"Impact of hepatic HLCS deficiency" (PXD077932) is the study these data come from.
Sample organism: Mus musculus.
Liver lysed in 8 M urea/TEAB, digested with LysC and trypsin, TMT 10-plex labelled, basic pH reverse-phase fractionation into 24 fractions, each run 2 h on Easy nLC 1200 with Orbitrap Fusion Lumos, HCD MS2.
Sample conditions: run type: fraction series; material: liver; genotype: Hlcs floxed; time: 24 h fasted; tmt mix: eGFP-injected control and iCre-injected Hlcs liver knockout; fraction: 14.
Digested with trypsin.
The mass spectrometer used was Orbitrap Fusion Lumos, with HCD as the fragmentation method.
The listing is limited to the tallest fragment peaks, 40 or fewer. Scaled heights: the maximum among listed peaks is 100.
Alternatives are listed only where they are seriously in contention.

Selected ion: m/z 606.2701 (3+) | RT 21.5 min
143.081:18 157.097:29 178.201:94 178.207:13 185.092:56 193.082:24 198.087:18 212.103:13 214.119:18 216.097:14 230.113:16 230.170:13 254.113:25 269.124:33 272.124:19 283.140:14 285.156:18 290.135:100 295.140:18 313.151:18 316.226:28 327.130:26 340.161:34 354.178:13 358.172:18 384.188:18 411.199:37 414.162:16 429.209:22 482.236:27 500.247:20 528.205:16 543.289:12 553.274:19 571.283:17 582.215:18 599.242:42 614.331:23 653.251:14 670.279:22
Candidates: {"GASAAAAAAPDNSNAASEPSS": 0.90}
Calculated mass: 1815.7871 Da; Error: +0.7 ppm; Bonds covered: 7 of 20; Source protein: Selenide, water dikinase 2 (Sephs2, P97364); Protein positions: 432-452; Protein's organism: Mus musculus; Residues whose order the peaks leave open: G1-S3, A9-E18
Assigned peaks:
143.081 18 unassigned
157.097 29 unassigned
178.201 94 unassigned
178.207 13 unassigned
185.092 56 unassigned
193.082 24 y2
198.087 18 b3-H2O
212.103 13 int. ASA-H2O
214.119 18 int. AAA
216.097 14 b3
230.113 16 int. ASA
230.170 13 unassigned
254.113 25 unassigned
269.124 33 b4-H2O
272.124 19 y3-H2O
283.140 14 unassigned
285.156 18 int. AAAA
290.135 100 y3
295.140 18 unassigned
313.151 18 unassigned
316.226 28 unassigned
327.130 26 int. PDN
340.161 34 b5-H2O
354.178 13 unassigned
358.172 18 b5
384.188 18 unassigned
411.199 37 b6-H2O
414.162 16 int. PDNS
429.209 22 b6
482.236 27 b7-H2O
500.247 20 b7
528.205 16 int. PDNSN
543.289 12 a8
553.274 19 b8-H2O
571.283 17 b8
582.215 18 unassigned
599.242 42 int. PDNSNA
614.331 23 unassigned
653.251 14 unassigned
670.279 22 unassigned